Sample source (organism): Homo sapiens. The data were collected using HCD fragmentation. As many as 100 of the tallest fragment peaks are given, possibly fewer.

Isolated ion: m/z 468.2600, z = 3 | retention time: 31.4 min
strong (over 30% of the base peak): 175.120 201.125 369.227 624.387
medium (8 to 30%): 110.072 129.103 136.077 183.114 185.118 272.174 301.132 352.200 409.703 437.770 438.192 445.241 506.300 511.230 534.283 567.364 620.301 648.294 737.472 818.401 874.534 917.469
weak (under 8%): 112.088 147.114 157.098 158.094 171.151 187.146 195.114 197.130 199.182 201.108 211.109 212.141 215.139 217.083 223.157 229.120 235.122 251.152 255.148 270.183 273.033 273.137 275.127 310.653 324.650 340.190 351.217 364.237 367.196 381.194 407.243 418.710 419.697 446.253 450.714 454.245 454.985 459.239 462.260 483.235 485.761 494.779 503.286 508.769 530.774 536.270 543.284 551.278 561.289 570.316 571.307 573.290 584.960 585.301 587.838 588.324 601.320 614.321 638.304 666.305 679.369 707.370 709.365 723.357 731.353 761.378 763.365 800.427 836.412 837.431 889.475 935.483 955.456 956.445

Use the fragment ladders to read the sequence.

Since the precursor at m/z 468.2600 has charge 3+, its neutral mass is 1401.758 Da.

y series, C-terminal residue first, counted from water plus a proton (19.018):
y1 175.120: +156.102 = R
y2 272.174: +97.054 = P
y3 369.227: +97.053 = P
y5 567.364: +198.137 = possibly V + V
y6 624.387: +57.023 = G
y7 737.472: +113.085 = L/I
y8 874.534: +137.062 = H
The last y ion falls 528.23 short of MH+, which corresponds to a gap of unknown composition

b ions: N-terminus first, starting mass one proton (1.007):
b2 229.120: +228.113 = a gap consistent with D + L/I, or E + V, or M + P
b? 666.305: +437.185 = a gap of unknown composition
b? 836.412: +170.107 = a gap consistent with A + V, or G + L/I
b? 935.483: +99.071 = V

The complement of y 874.534 lies 300.12 from b 229.120: a gap consistent with H + Y, or N + W
The complement of y 369.227 lies 99.06 from b 935.483: V

So far the sequence reads {228.113}{300.12}HLGVVPPR, with masses in place of the unread parts. Any L could be I.

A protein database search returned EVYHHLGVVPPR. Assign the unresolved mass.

228.113 Da is EV, whose residues add up to 228.111.
300.12 Da is YH, whose residues add up to 300.122.
Whole peptide: calculated 1401.752 Da, measured 1401.758.

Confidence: secure, 99%
Assignments:
immonium H	110.072
immonium R-NH3	112.088
internal GV-CO	129.103
immonium Y	136.077
internal GV	157.098
y1-NH3+	158.094
y1+	175.120
y3++	185.118
internal PP	195.114
internal VP	197.130
a2+	201.125
b2-H2O+	211.109
internal HL-CO	223.157
b2+	229.120
internal HL	251.152
y2-NH3+	255.148
internal LGV	270.183
y2+	272.174
internal YH-CO	273.137
internal HH	275.127
internal YH	301.132
b5-H2O++	324.650
y3-H2O+	351.217
y3-NH3+	352.200
y3+	369.227
b6-H2O++	381.194
internal HLGV	407.243
b7-H2O++	409.703
b7++	418.710
y8++	437.770
internal YHH	438.192
b8-H2O++	459.239
parent-H2O+++	462.260
y9++	506.300
b9-H2O++	508.769
b4-H2O+	511.230
internal YHHL	551.278
y5+	567.364
y10++	587.838
y6+	624.387
b5-H2O+	648.294
b5+	666.305
y7+	737.472
b6-H2O+	761.378
b7-H2O+	818.401
b7+	836.412
y8+	874.534
b8-H2O+	917.469
b8+	935.483